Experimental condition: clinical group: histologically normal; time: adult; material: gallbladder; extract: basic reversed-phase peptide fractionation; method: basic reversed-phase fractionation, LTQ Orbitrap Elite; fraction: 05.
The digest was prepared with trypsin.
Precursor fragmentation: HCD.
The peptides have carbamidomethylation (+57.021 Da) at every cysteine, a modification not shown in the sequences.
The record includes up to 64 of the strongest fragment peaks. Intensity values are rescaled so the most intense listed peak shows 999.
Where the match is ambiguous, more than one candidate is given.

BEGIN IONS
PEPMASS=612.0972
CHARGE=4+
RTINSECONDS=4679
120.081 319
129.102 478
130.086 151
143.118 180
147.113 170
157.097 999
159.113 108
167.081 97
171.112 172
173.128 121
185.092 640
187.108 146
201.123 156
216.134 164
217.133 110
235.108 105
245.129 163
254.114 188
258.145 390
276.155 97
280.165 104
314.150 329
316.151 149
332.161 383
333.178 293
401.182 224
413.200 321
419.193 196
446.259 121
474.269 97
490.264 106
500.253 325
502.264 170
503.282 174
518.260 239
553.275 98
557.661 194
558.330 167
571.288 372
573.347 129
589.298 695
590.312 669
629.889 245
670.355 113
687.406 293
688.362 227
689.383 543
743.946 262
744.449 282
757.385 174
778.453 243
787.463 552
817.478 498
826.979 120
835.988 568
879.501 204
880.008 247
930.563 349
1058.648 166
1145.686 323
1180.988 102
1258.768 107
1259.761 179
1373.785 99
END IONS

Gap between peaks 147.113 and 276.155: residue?
The gap comes to 129.042. The residue that fits is glutamate (E), residue mass 129.043.

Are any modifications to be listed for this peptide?
No, none to report.

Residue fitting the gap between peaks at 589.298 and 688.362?
It works out to 99.064, which fits valine (V) (residue mass 99.068).

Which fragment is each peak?
147.11 → y1
276.16 → y2
333.18 → y3
446.26 → y4
503.28 → y5
590.31 → y6
689.38 → y7
817.48 → y8
930.56 → y9
1058.65 → y10
1145.69 → y11
573.35 → y11^2+
1258.77 → y12
629.89 → y12^2+
1373.79 → y13
687.41 → y13^2+
743.95 → y14^2+
787.46 → y15^2+
835.99 → y16^2+
557.66 → y16^3+
879.50 → y17^2+
185.09 → b2
332.16 → b3
419.19 → b4
518.26 → b5
589.30 → b6
688.36 → b7
129.10 → y1-H2O
130.09 → y1-NH3
258.15 → y2-H2O
316.15 → y3-NH3
778.45 → y15-H2O^2+
826.98 → y16-H2O^2+
167.08 → b2-H2O
314.15 → b3-H2O
401.18 → b4-H2O
500.25 → b5-H2O
571.29 → b6-H2O
670.36 → b7-H2O
757.39 → b8-H2O
157.10 → a2
490.26 → a5
143.12 → int VA-CO
159.11 → int SV-CO
171.11 → int VA
173.13 → int SL-CO
187.11 → int SV
201.12 → int SL
216.13 → int SK
217.13 → int PF-CO
235.11 → int FS
245.13 → int PF
413.20 → int PSLD
502.26 → int PFSVA
120.08 → F immonium
744.45 → y14^2+ iso1
880.01 → y17^2+ iso1

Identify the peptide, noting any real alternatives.
SPFSVAVSPSLDLSKIKVSGLGEK
ID confidence: confident